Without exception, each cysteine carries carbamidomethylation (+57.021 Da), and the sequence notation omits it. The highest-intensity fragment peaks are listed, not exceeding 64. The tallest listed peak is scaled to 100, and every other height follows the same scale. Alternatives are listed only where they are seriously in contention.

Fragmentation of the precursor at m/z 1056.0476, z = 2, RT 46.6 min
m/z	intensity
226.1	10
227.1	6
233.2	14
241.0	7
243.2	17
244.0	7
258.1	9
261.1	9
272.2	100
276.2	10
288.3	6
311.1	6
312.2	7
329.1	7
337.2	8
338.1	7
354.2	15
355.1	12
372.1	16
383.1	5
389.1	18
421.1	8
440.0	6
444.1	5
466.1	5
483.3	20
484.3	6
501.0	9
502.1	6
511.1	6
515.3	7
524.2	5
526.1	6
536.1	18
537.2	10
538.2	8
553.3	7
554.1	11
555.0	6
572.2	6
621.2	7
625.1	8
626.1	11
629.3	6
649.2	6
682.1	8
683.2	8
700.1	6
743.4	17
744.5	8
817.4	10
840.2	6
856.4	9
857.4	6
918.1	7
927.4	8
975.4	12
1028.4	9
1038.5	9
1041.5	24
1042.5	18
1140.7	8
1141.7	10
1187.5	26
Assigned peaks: y2 +IR 288.3 | y4 +NL 515.3 | y5 +N 629.3 | y6 +N 743.4 | y8 +AL 927.4 | y9 +N 1041.5 | y10 +V 1140.7 | b3 +ENQ 372.1 | b4 +E 501.0 | b5 +A 572.2 | b7 +AG 700.1 | y3-H2O 383.1 | b2-H2O 226.1 | b3-H2O 354.2 | b4-H2O 483.3 | b5-H2O 554.1 | b6-H2O 625.1 | b6-NH3 626.1 | b7-H2O 682.1 | y7 or a9 856.4 | b4-H2O isotope 484.3 | y6 isotope 744.5 | y9 isotope 1042.5
Candidates:
#1 ENQEAAGLASVNALNNNLIR	firm, 99%
Chemical formula: C87H147N29O32
Calculated monoisotopic mass: 2110.0767 Da
Bonds covered: 11 of 19
Source protein: Polyketide synthase PksM (pksM, P40872)
Location: 930-949
Species: Bacillus subtilis
Observed mass: 2110.081 Da

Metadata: Taxon: Bacillus subtilis subsp. subtilis NCIB 3610 = ATCC 6051 = DSM 10. Experimental condition: strain: NCIB 3610; material: pellicle biofilm cells; time: 28 h. For digestion, trypsin was used. Peptides were fragmented with HCD. Fragment tolerance: 0.5 m/z.